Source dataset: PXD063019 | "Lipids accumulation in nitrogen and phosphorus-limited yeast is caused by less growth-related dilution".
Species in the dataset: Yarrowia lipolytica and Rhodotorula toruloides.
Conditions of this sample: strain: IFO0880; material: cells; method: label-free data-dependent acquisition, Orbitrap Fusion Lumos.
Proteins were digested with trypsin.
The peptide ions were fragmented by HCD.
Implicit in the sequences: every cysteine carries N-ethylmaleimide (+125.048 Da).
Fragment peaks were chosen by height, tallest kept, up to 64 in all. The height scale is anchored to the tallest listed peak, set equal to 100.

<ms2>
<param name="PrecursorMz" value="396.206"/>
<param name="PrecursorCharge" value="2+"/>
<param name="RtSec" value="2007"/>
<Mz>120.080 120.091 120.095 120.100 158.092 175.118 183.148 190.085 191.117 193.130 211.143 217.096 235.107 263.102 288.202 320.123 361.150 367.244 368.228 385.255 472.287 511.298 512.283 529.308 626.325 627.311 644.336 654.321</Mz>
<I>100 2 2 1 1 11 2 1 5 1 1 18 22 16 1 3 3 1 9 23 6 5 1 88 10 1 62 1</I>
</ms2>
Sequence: FDGSPLR - confident, 99%
Mods: none | Calculated monoisotopic mass: 790.3974 Da | Intensity explained: 91% | Bond coverage: 6 of 6 | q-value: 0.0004 | Measured neutral mass: 790.397 Da | Order not shown by the fragments: none
Annotated peaks:
- F immonium, 120.080
- y5, 529.308
- y6, 644.336
- y3, 385.255
- a2, 235.107
- b2, 263.102
- y1, 175.118
- y6-18, 626.325
- y3-17, 368.228
- y4, 472.287
- y5-18, 511.298
- b3, 320.123
- internal-PL-28, 183.148
- internal-PL, 211.143
- y5-17, 512.283
- y1-17, 158.092
- y6-17, 627.311
- y2, 288.202
- y3-18, 367.244